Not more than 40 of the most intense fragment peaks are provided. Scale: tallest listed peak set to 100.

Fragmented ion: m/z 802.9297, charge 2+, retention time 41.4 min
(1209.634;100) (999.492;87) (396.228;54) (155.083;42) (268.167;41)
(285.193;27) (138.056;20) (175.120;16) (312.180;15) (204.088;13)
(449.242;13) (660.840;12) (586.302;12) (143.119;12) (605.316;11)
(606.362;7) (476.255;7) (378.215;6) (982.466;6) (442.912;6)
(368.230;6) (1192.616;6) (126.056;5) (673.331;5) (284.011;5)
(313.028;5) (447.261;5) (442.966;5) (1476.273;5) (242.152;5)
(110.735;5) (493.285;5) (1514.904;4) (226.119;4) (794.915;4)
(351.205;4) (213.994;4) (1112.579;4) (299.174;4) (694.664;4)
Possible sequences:
1. PGLQPLPQTSHHHR | 0.99
Error: +7.3 ppm
Bond coverage: 10 of 13
Precursor neutral mass: 1603.845 Da
Stretches of unproven order: P1-G2, P7-T9
Assigned peaks: 175.120 -> y1; 312.180 -> y2; 449.242 -> y3; 586.302 -> y4; 673.331 -> y5; 999.492 -> y8; 1112.579 -> y9; 1209.634 -> y10; 605.316 -> y10^2; 155.083 -> b2; 268.167 -> b3; 396.228 -> b4; 493.285 -> b5; 606.362 -> b6; 982.466 -> y8-NH3; 1192.616 -> y10-NH3; 660.840 -> y11-NH3^2; 378.215 -> b4-H2O; 476.255 -> b5-NH3; 368.230 -> a4; 226.119 -> internal QP; 242.152 -> internal LQ; 299.174 -> internal GLQ

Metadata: Organism(s): Homo sapiens. Fragmented by HCD.